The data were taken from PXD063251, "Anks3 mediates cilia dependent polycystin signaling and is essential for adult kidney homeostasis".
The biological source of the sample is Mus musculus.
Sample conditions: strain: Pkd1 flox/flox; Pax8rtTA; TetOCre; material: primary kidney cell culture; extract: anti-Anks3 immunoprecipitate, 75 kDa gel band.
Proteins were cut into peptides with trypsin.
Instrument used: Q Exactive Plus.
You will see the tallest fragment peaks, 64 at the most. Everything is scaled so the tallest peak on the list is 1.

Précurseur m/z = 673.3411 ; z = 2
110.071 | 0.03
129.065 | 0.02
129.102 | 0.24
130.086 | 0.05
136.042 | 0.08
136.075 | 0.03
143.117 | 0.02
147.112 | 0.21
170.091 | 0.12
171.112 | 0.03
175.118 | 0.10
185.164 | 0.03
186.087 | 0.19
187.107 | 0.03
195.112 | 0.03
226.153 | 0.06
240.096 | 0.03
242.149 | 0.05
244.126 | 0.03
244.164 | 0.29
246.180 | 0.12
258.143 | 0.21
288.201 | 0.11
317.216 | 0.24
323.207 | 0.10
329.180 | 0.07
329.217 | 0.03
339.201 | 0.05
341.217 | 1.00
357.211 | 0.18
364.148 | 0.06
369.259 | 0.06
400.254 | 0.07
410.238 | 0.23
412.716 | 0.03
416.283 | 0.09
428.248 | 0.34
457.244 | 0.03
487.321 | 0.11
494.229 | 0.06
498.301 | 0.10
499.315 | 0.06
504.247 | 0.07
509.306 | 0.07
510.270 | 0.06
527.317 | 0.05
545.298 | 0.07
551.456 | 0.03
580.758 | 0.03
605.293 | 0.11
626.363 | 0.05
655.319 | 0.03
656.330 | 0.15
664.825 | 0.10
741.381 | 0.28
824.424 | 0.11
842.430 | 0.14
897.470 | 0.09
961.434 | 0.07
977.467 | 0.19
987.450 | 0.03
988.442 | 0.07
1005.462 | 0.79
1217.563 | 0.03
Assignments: {"129.102": "y_1-H2O", "130.086": "y_1-NH3", "147.112": "y_1", "195.112": "internal PP", "226.153": "y_2-H2O", "244.164": "y_2", "323.207": "y_3-H2O", "341.217": "y_3", "369.259": "b_3", "412.716": "b_7-H2O(2+)", "494.229": "b_8-H2O(2+)", "498.301": "b_4", "504.247": "y_4", "605.293": "y_5", "626.363": "b_5", "664.825": "precursor-NH3(2+)", "741.381": "b_6", "824.424": "b_7-H2O", "842.430": "b_7", "977.467": "a_8", "987.450": "b_8-H2O", "988.442": "b_8-NH3", "1005.462": "b_8"}
Leading candidate: RIVEQDTM[Dioxidation]PPK - fairly confident
Modifications: dioxidation on M8
Monoisotopic mass: 1344.6708 Da
Precursor mass error: -2.3 ppm
Explained intensity: 54%
Neutral mass: 1344.668 Da